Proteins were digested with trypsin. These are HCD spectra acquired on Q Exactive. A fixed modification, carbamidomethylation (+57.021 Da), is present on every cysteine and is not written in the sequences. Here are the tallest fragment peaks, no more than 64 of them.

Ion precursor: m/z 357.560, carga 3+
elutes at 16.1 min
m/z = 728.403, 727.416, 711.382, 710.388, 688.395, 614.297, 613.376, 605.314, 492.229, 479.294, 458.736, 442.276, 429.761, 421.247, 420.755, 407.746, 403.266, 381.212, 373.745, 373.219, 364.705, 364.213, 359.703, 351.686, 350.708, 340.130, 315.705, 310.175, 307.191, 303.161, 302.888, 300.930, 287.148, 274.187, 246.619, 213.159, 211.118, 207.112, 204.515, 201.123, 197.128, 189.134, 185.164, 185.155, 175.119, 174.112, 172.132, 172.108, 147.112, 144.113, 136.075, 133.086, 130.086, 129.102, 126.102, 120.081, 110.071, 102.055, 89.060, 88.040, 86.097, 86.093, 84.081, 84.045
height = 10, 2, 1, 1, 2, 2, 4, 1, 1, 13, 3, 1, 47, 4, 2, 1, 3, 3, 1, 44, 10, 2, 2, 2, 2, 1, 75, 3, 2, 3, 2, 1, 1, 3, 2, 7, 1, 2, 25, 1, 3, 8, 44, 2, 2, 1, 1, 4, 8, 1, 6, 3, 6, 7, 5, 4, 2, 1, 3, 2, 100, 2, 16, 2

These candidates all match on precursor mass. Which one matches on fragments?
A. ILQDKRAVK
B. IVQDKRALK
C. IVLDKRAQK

C, i.e. IVLDKRAQK.

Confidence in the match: 98%
Annotated peaks:
* 86.097 = Imm-L/I
* 315.705 = y5²⁺
* 429.761 = y7²⁺
* 185.164 = a2
* 373.219 = y6²⁺
* 84.081 = Imm-K-NH3
* 479.294 = y8²⁺
* 364.705 = y6-NH3²⁺
* 728.403 = y6-NH3
* 147.112 = y1
* 129.102 = y1-H2O
* 213.159 = b2
* 130.086 = y1-NH3
* 613.376 = y5-NH3
* 421.247 = y7-NH3²⁺
* 84.045 = Imm-Q-NH3
* 88.040 = Imm-D
* 364.213 = y6-H2O²⁺
* 420.755 = y7-H2O²⁺
* 307.191 = y5-NH3²⁺
* 727.416 = y6-H2O